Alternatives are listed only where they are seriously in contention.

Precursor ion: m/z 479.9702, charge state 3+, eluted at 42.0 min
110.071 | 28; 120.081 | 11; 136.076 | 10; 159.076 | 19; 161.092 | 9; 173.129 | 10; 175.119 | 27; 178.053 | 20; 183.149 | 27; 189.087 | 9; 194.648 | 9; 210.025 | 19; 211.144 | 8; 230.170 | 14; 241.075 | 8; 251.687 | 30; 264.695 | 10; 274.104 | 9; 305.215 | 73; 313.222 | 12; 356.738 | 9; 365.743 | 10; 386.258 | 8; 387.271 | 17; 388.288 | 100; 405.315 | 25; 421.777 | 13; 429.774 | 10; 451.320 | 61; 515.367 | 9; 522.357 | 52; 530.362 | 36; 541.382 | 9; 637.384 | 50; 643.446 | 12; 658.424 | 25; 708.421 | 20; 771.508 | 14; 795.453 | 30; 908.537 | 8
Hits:
#1 K[TMTpro]PISADAK[TMTpro]	90%
Mods: a TMTpro tag on K1 and a TMTpro tag on K8
Elemental formula: C52[13C]14H114N12[15N]4O18
Monoisotopic mass: 1436.8848 Da
Error: +2.8 ppm
Explained intensity: 46%
Annotated peaks:
110.071 | 28 = ?; 120.081 | 11 = ?; 136.076 | 10 = ?; 159.076 | 19 = ?; 161.092 | 9 = ?; 173.129 | 10 = ?; 175.119 | 27 = ?; 178.053 | 20 = ?; 183.149 | 27 = ?; 189.087 | 9 = ?; 194.648 | 9 = ?; 210.025 | 19 = ?; 211.144 | 8 = ?; 230.170 | 14 = ?; 241.075 | 8 = ?; 251.687 | 30 = ?; 264.695 | 10 = ?; 274.104 | 9 = internal SAD; 305.215 | 73 = whole tag; 313.222 | 12 = b3-H2O²⁺; 356.738 | 9 = b4-H2O²⁺; 365.743 | 10 = b4²⁺; 386.258 | 8 = ?; 387.271 | 17 = ?; 388.288 | 100 = ?; 405.315 | 25 = a1; 421.777 | 13 = ?; 429.774 | 10 = ?; 451.320 | 61 = y1; 515.367 | 9 = ?; 522.357 | 52 = y2; 530.362 | 36 = b2; 541.382 | 9 = ?; 637.384 | 50 = y3; 643.446 | 12 = b3; 658.424 | 25 = ?; 708.421 | 20 = y4; 771.508 | 14 = ?; 795.453 | 30 = y5; 908.537 | 8 = y6

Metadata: Species listed for the study: Acyrthosiphon pisum and Mus musculus. Digest: trypsin. Fragment ions were generated by HCD.